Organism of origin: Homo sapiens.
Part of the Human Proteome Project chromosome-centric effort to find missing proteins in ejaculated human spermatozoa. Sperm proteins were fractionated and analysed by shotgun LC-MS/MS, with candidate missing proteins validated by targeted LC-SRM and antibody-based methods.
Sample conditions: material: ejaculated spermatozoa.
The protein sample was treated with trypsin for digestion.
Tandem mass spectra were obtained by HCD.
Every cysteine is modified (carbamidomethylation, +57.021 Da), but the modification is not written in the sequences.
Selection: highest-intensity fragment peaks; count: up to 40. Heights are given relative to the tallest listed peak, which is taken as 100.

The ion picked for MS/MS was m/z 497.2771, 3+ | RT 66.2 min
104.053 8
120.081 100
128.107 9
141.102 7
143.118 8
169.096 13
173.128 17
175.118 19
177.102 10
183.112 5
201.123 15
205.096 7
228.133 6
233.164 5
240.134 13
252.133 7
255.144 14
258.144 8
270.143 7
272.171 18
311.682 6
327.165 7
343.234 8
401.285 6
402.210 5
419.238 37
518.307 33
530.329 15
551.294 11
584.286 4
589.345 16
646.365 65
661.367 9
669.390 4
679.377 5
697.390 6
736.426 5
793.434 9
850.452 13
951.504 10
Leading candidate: VTGLPATGFGAVFPR (very strong)
Modified residues: none | Mass error: +0.4 ppm | Intensity explained: 86% | Protein match: Cilia- and flagella-associated protein 95 (CFAP95, Q5VTT2) | Protein positions: 128-142 | Organism: Homo sapiens | Stretches of unproven order: V1-T2, L4-A6
Explained peaks:
* 120.081 = immonium F
* 646.365 = y(6)
* 419.238 = y(3)
* 518.307 = y(4)
* 175.118 = y(1)
* 272.171 = y(2)
* 173.128 = a(2)
* 589.345 = y(5)
* 201.123 = b(2)
* 255.144 = y(2)-17
* 240.134 = b(3)-18
* 850.452 = y(8)
* 169.096 = int PA
* 551.294 = y(11)-18^2
* 951.504 = y(9)
* 177.102 = int GF-28
* 793.434 = y(7)
* 258.144 = b(3)
* 252.133 = int PAT-18
* 327.165 = int PATG
* 141.102 = int PA-28
* 205.096 = int GF
* 270.143 = int PAT
* 697.390 = b(8)
* 228.133 = int GAV
* 183.112 = b(2)-18
* 402.210 = y(3)-17
* 679.377 = b(8)-18
* 669.390 = a(8)